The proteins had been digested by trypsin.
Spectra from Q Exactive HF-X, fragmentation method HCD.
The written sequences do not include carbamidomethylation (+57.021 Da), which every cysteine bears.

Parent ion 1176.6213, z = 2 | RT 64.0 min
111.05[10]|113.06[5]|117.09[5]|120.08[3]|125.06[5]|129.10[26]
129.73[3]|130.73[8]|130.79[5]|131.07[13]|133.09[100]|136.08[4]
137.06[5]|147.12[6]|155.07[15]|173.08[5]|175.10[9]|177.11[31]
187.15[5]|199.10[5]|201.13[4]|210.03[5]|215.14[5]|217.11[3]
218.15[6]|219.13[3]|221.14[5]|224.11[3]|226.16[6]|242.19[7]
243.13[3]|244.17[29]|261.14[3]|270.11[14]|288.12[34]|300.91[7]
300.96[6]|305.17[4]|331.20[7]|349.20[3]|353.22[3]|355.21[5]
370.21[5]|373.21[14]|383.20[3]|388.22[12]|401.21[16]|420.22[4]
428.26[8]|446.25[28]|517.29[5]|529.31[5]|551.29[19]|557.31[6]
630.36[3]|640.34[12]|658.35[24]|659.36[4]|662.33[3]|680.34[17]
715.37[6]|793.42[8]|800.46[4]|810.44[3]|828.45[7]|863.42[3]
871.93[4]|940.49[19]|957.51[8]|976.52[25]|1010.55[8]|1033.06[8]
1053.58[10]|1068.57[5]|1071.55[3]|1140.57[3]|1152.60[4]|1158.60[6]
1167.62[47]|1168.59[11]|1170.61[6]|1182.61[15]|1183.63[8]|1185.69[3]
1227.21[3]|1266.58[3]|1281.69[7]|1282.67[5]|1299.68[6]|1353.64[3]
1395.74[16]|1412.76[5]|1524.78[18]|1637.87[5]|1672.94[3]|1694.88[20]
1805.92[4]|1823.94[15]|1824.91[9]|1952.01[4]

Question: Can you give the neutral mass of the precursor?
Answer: Computed: 2351.228 Da. Method: (m/z − 1.00728) × 2.

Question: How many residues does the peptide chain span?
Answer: It contains 21 residues.

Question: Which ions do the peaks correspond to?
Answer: y1 (147.12), y2 (244.17), y3 (331.20), y4 (388.22), y5 (551.29), y6 (680.34), y7 (793.42), y8 (940.49), y9 (1053.58), y10 (1182.61), y11 (1281.69), y12 (1395.74), y13 (1524.78), y14 (1637.87), y15 (1694.88), y16 (1823.94), y17 (1952.01), y17++ (976.52), y18++ (1033.06), y19++ (1068.57), b3 (288.12), b4 (401.21), b5 (529.31), b6 (658.35), b7 (715.37), b8 (828.45), b9 (957.51), b10 (1071.55), b11 (1170.61), b12 (1299.68), b13 (1412.76), y1-H2O (129.10), y2-H2O (226.16), y4-H2O (370.21), y6-H2O (662.33), y16-H2O (1805.92), b3-H2O (270.11), b4-H2O (383.20), b6-H2O (640.34), b8-H2O (810.44), b11-H2O (1152.60), a4 (373.21), a6 (630.36), a8 (800.46), precursor-H2O++ (1167.62), IK internal (242.19), IKEG internal (428.26), Imm-F (120.08), Imm-Y (136.08)

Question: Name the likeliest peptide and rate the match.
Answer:
1) ESAIKEGLENVEIFIEYGSPK 0.99

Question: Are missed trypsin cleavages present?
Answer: 1 missed, following K5.

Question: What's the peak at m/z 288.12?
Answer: The ion b3 accounts for m/z 288.12: the first 3 residues (ESA), charge 1+.

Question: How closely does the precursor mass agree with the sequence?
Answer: Against the calculated m/z of 1176.6021, the error is +16.3 ppm.